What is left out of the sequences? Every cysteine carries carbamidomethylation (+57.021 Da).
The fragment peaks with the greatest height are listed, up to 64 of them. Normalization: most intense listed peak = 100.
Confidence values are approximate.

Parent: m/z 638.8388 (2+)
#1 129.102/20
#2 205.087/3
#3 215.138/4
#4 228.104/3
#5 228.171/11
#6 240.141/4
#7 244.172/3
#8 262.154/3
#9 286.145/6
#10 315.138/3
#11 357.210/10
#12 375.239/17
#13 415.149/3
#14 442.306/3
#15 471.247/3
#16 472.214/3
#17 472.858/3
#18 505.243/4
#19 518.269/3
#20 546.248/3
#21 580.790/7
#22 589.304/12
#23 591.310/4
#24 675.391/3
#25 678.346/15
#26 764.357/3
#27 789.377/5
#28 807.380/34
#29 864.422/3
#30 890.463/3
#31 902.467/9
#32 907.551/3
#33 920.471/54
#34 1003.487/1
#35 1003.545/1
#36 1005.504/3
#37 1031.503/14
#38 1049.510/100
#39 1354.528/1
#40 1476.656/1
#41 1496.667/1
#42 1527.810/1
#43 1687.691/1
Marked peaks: y6 678.346 | y8 920.471 | y9 1049.510 | y10(2+) 589.304 | b2 228.171 | b3 357.210 | b7 902.467 | y1-18 129.102 | y9-18 1031.503 | y10-17(2+) 580.790
Match: VKEELRM[Oxidation]NGGK (confidence 95%)
Modified residues: oxidation on M7
Elemental formula: C52H93N17O18S
Monoisotopic mass: 1275.6605 Da
Error: +2.0 ppm
Explained intensity: 64%
Cleavages seen: 5 of 10
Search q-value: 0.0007
Protein's organism: Cyprinus carpio
Observed mass: 1275.663 Da
Order not fixed by the main ion series: E4-L5, R6-M7, N8-K11

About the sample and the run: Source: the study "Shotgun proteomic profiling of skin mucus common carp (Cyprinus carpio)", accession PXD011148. The specimen is from Cyprinus carpio. Sample details: material: skin mucus; treatment: Ichthyophthirius multifiliis exposure by cohabitation; time: 9 days post-exposure; group: exposed 9 days. Proteolytic enzyme: trypsin. Instrument = TripleTOF 5600.